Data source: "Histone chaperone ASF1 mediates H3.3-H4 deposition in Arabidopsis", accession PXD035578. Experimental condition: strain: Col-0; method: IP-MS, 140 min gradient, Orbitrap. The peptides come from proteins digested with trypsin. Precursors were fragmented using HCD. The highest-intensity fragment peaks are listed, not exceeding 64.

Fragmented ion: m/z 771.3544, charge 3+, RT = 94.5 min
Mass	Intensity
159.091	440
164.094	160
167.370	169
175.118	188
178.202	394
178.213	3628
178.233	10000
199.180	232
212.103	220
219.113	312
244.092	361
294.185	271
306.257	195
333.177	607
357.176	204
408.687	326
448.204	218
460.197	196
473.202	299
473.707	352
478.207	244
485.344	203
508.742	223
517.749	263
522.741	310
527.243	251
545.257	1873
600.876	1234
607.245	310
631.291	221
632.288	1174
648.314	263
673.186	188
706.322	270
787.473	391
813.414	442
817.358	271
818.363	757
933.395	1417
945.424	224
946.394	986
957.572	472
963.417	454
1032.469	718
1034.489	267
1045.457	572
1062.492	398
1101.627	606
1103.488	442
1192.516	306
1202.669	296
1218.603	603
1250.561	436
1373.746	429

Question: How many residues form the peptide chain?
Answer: It has 21 residues.

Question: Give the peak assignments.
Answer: {"y3": 333.177, "y4": 448.204, "y5": 545.257, "y6": 632.288, "y7": 818.363, "y8": 933.395, "y9": 1032.469, "y10": 1103.488, "y11": 1250.561, "b2": 244.092, "b3": 357.176, "b6": 648.314, "b9": 963.417, "b10": 1062.492, "y5-H2O": 527.243, "b6-NH3": 631.291, "b8-H2O^2": 408.687, "b9-NH3": 946.394, "b9-H2O^2": 473.202, "b10-NH3": 1045.457, "b10-H2O^2": 522.741, "b11-NH3": 1192.516, "a10": 1034.489, "int. PGHAD": 478.207, "int. PGHADE": 607.245, "immonium W": 159.091, "b9-H2O^2 M+1": 473.707}

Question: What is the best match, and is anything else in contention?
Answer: QDLPGHADEVFAVDWSPDGEK - 99%

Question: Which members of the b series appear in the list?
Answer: b2, b3, b6, b9 and b10.